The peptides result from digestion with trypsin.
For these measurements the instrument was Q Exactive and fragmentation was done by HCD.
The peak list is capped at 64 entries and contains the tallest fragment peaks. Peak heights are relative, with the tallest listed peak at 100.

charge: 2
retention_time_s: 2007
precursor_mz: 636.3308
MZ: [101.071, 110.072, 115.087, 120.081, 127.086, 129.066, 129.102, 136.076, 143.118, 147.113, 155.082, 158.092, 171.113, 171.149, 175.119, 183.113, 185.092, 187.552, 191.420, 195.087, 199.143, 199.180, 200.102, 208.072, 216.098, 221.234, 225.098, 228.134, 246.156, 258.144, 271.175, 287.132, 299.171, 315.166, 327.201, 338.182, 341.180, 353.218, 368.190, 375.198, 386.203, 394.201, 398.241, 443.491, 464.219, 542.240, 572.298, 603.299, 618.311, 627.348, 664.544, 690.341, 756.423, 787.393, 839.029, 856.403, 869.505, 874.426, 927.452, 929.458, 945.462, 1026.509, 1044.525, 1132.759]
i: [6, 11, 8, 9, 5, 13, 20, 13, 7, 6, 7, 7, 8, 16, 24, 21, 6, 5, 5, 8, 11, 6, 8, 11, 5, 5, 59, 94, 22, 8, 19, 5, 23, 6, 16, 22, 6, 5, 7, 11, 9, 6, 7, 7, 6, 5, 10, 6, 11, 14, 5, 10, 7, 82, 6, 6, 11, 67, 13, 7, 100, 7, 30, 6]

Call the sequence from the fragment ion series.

Taking the precursor at m/z 636.3308 with its charge of 2+, we get a neutral mass of 1270.647 Da.

Take water plus a proton (19.018) as the start and read the y series from the C-terminus:
y1 175.119: +156.101 = R
y2 246.156: +71.037 = A
y3 375.198: +129.042 = E
y? 690.341: +315.143 = residues left unassigned
y? 787.393: +97.052 = P
y? 874.426: +87.033 = S
y? 945.462: +71.036 = A
y? 1044.525: +99.063 = V
From: last y ion; to: whole peptide (MH+); difference: 227.13 = tentatively A + R, or L/I + N, or Q + V, order unknown

b-ion ladder, read starting at the N-terminus, from a single proton (1.007):
b? 129.066: +128.059 = tentatively Q, or A + G, order unknown
b? 228.134: +99.068 = V
b? 327.201: +99.067 = V
b? 398.241: +71.040 = A
b? 1026.509: +628.268 = residues left unassigned
How far from the last b ion to MH+ minus water? 227.13 = tentatively A + R, or L/I + N, or Q + V, order unknown

The steps fix [gap 128.059]VVASP[gap 315.143]EAR, where a mass stands for residues that they leave open.

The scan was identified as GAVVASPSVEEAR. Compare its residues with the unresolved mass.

128.059 = GA (calculated 128.059)
315.143 = SVE (calculated 315.143)
Peptide mass: 1270.652 Da (calculated).

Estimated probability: 99%
Peak assignments: 101.07 = a2, 129.07 = b2, 143.12 = AV-CO internal, 158.09 = y1-NH3, 171.11 = AV internal, 171.15 = VV-CO internal, 175.12 = y1, 185.09 = SP internal, 199.14 = VV internal, 228.13 = b3, 246.16 = y2, 258.14 = VAS internal, 327.20 = b4, 375.20 = y3, 394.20 = y7++, 398.24 = b5, 572.30 = y11++, 690.34 = y6, 787.39 = y7, 874.43 = y8, 927.45 = y9-H2O, 945.46 = y9, 1026.51 = b11, 1044.53 = y10